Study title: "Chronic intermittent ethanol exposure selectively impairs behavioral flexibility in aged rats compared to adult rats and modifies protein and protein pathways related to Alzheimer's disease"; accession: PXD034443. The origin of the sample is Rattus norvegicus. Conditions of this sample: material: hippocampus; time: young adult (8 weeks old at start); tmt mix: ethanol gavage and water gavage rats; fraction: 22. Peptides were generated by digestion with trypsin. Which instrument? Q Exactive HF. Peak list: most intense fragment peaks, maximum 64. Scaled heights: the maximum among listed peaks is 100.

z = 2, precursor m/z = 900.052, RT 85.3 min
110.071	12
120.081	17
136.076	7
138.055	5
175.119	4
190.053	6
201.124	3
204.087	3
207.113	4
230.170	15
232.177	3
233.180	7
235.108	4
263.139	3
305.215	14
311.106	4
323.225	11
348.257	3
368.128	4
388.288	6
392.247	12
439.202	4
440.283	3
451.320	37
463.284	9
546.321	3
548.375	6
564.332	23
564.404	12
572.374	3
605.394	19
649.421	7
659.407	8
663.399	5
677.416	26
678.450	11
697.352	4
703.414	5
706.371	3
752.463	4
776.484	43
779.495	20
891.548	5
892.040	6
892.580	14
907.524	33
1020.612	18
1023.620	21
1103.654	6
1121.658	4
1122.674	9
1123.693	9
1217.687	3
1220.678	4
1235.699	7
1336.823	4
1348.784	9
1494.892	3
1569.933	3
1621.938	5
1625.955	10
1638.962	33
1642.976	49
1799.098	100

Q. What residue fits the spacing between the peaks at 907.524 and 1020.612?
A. The gap amounts to 113.088; the matching residue is leucine or isoleucine (L/I) at residue mass 113.084.

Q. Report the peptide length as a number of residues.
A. Number of residues: 11.

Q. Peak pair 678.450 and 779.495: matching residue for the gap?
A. Spacing 101.045 -> threonine (T), residue mass 101.048.

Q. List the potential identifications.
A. {"(tmtpro)-SATIVMLTNLK(tmtpro)": 0.99}

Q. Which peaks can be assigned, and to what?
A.
| m/z | ion |
|---|---|
| 305.215 | tag ion |
| 392.247 | b1+ |
| 451.320 | y1+ |
| 463.284 | b2+ |
| 546.321 | b3-H2O+ |
| 564.332 | b3+ |
| 564.404 | y2+ |
| 649.421 | a4+ |
| 659.407 | b4-H2O+ |
| 677.416 | b4+ |
| 678.450 | y3+ |
| 776.484 | b5+ |
| 779.495 | y4+ |
| 892.580 | y5+ |
| 907.524 | b6+ |
| 1020.612 | b7+ |
| 1023.620 | y6+ |
| 1103.654 | b8-H2O+ |
| 1121.658 | b8+ |
| 1217.687 | b9-H2O+ |
| 1235.699 | b9+ |
| 1336.823 | y9+ |
| 1348.784 | b10+ |
| 1799.098 | parent+ |

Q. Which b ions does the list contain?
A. b1, b2, b3, b4, b5, b6, b7, b8, b9 and b10.

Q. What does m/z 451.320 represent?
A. Ion: y1+. m/z: 451.320. Corresponds to the last residue (K), charge 1+.

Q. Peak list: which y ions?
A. y1, y2, y3, y4, y5, y6 and y9.

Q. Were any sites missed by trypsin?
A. Missed sites: 0.